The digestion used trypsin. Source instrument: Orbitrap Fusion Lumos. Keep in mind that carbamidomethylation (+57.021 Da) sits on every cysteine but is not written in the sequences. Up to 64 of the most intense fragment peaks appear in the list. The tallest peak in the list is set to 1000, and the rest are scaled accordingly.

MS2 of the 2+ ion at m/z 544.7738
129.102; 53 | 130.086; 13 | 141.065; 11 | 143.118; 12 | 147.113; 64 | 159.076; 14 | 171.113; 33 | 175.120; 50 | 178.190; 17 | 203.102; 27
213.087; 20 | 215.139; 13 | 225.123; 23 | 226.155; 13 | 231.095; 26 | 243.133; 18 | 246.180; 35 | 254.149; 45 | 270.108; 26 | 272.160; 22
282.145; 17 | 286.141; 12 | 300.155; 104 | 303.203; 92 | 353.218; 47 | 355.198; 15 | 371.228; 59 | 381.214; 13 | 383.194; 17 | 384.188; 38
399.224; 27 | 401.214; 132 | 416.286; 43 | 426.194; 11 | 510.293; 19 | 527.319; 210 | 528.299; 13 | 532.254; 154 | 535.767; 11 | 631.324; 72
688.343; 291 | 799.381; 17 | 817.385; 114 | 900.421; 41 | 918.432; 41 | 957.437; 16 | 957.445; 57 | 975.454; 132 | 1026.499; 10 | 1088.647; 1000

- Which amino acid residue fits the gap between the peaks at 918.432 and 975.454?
  The gap comes to 57.022. The residue that fits is glycine (G), residue mass 57.021.

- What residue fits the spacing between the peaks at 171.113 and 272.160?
  The distance between the peaks is 101.047, which fits the residue mass of threonine (T), 101.048.

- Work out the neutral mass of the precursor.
  1087.533 Da, where the mass equals 2 times (m/z − 1.00728).

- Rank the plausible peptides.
  LGTEGVMPER (99%)

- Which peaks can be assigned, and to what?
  {"532.25": "y4+", "401.21": "y3+", "975.45": "y9+", "817.39": "y7+", "631.32": "y5+", "957.45": "y9-H2O+", "175.12": "y1+", "254.15": "b3-H2O+", "918.43": "y8+", "900.42": "y8-H2O+", "384.19": "y3-NH3+", "171.11": "b2+", "272.16": "b3+", "383.19": "b4-H2O+", "799.38": "y7-H2O+", "286.14": "int EGV", "143.12": "a2+", "535.77": "p-H2O++"}

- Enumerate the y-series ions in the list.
  y1, y3, y4, y5, y7, y8 and y9.

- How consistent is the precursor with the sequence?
  m/z calculated: 544.7739. Resulting error: -0.1 ppm.

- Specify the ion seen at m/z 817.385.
  That peak, m/z 817.385, is y7+: the last 7 residues (EGVMPER), charge 1+.

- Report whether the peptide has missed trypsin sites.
  There are none.